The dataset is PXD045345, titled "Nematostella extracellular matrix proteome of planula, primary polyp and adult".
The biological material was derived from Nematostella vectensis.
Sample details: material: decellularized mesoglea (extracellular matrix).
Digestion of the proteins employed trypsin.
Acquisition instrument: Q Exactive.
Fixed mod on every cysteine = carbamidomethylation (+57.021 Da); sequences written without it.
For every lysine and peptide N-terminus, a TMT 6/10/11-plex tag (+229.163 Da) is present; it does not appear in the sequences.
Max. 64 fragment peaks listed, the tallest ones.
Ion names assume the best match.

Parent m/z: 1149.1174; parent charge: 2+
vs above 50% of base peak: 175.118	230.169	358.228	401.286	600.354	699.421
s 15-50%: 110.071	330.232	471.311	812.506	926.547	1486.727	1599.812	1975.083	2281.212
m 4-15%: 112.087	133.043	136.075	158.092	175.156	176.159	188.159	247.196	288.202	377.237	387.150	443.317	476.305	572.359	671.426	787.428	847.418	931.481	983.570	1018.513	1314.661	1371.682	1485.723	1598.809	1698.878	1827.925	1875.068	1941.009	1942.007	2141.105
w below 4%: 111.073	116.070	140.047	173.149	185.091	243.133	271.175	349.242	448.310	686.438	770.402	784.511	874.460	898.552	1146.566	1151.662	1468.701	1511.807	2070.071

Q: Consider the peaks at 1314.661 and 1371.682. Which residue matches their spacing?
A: The separation is 57.021, consistent with glycine (G) at residue mass 57.021.

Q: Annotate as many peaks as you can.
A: 175.118 y1 +R | 288.202 y2 +L | 401.286 y3 +L | 787.428 y7 | 874.460 y8 +S | 931.481 y9 +G | 1018.513 y10 +S | 1146.566 y11 +Q | 1314.661 y13 +PA | 1371.682 y14 +G | 1485.723 y15 +N | 1598.809 y16 +L | 358.228 b1 +Q | 471.311 b2 +L | 600.354 b3 +E | 699.421 b4 +V | 812.506 b5 +L | 926.547 b6 +N | 983.570 b7 +G | 1151.662 b9 +PA | 158.092 y1-NH3 | 271.175 y2-NH3 | 770.402 y7-NH3 | 1468.701 y15-NH3 | 330.232 a1 | 443.317 a2 | 572.359 a3 | 671.426 a4 | 784.511 a5 | 898.552 a6 | 185.091 internal SP | 243.133 internal LE | 387.150 internal PSSD | 112.087 imm R-NH3 | 230.169 intact tag

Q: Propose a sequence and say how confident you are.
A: QLEVLNGPAQSGSPSSDLLR (prob. 99%)

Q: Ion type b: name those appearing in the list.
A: b1, b2, b3, b4, b5, b6, b7 and b9.